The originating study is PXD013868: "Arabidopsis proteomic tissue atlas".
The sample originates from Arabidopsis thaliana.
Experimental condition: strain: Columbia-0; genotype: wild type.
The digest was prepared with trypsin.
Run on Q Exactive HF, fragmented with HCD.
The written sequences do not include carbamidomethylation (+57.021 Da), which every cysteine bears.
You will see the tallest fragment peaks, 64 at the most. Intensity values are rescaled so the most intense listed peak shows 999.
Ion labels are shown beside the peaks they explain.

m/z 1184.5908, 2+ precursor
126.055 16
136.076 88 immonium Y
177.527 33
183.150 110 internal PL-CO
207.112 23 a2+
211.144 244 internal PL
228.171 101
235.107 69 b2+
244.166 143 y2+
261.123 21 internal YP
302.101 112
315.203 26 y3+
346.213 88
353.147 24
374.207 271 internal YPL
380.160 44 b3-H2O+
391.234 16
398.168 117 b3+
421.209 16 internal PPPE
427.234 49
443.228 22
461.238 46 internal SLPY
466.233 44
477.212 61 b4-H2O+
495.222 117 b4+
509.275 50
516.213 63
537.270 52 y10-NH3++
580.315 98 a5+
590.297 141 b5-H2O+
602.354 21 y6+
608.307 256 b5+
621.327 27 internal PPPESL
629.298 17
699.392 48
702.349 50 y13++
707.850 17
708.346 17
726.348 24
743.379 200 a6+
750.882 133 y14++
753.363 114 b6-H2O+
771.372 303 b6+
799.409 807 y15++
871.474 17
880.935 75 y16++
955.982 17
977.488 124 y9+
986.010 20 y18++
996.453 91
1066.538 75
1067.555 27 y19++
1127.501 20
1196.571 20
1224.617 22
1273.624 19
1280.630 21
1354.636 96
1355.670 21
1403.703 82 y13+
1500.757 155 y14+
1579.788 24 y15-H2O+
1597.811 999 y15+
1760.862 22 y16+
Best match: SFYPLYPPPESLPYDSSLAPK
ID confidence: confident
Monoisotopic mass: 2367.1675 Da; Stretches of unproven order: S1-F2, P9-L12, P13-D15, S16-L18, P20-K21